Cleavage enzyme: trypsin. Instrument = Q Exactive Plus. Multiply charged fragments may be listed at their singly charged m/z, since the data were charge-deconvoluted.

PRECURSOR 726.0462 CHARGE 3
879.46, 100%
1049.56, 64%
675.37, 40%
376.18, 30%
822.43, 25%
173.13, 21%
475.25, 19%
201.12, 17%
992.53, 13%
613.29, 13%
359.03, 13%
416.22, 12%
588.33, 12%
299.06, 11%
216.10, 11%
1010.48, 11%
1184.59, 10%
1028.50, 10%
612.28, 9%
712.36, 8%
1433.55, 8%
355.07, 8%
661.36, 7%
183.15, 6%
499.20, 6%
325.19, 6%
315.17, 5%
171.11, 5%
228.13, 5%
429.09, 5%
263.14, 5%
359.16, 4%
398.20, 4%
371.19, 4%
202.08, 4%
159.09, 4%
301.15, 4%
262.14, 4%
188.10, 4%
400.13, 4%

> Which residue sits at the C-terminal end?
Lysine, i.e. K.

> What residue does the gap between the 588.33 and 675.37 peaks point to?
Subtraction gives 87.04, which matches the residue mass of serine (S) (87.03).

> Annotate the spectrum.
GL internal 171.11
a2 173.13
NT-CO internal 188.10
b2 201.12
NS internal 202.08
NT internal 216.10
LN internal 228.13
y2 262.14
SNV internal 301.15
b3 315.17
PIN internal 325.19
y3-NH3 359.16
y3 376.18
b4-H2O 398.20
b4 416.22
y4 475.25
y5 588.33
y6 675.37
y7 822.43
y8 879.46
y9 992.53
b10-H2O 1010.48
b10 1028.50
y10 1049.56
b12 1184.59

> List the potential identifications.
SLNTPINSSNVGLGFSLVNDK
Match confidence: very high, 99%

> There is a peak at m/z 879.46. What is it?
m/z 879.46 is assigned as y8, that is, the last 8 residues (GFSLVNDK), charge 1+.